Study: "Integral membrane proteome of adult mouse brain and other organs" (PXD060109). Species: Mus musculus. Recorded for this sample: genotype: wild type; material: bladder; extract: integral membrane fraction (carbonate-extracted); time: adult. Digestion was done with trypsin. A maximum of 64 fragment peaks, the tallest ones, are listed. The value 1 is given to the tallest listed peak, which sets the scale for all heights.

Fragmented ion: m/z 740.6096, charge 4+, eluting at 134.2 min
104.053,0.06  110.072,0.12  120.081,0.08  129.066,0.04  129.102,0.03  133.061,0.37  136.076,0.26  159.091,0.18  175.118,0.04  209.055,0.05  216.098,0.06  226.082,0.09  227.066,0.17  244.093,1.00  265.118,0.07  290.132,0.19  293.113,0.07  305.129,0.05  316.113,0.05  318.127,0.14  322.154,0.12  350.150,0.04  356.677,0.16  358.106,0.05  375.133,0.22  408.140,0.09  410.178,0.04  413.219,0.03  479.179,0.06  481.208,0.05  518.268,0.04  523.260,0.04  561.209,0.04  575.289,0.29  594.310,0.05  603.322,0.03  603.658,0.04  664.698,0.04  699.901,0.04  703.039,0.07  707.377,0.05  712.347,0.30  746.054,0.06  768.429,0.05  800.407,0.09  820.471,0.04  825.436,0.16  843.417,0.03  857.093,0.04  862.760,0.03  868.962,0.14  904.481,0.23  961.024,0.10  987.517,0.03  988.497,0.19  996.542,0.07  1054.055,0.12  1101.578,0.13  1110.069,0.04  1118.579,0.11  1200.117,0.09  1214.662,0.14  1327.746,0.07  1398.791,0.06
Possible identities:
1) DQMWYEDALASNHAIILYLHGNAGTR - 99%
Modifications: none | Molecular formula: C131H195N37O40S | Error: +0.3 ppm | Backbone bonds with an ion: 20 of 25 | Organism: Mus musculus | Residues the ladder does not order: D1-Q2, S11-N12, N22-T25
Fragment annotation: y1 (175.118), y5 (518.268), y6 (575.289), y7 (712.347), y7++ (356.677), y8 (825.436), y8++ (413.219), y9 (988.497), y10 (1101.578), y11 (1214.662), y12 (1327.746), y13 (1398.791), y13++ (699.901), y14++ (768.429), y16++ (868.962), y17++ (904.481), y17+++ (603.322), y18++ (961.024), y19++ (996.542), y19+++ (664.698), y20++ (1054.055), y20+++ (703.039), y21++ (1118.579), y21+++ (746.054), y22++ (1200.117), y22+++ (800.407), b2 (244.093), b3 (375.133), b4 (561.209), y21-NH3++ (1110.069), b2-H2O (226.082), b2-NH3 (227.066), b3-NH3 (358.106), a2 (216.098), AG internal (129.066), YE-CO internal (265.118), MW-CO internal (290.132), YE internal (293.113), EDA internal (316.113), MW internal (318.127), WY-CO internal (322.154), WY internal (350.150), YED internal (408.140), ASNH internal (410.178), YEDA internal (479.179), Imm-M (104.053), Imm-H (110.072), Imm-Y (136.076), Imm-W (159.091), y17+++ isotope (603.658)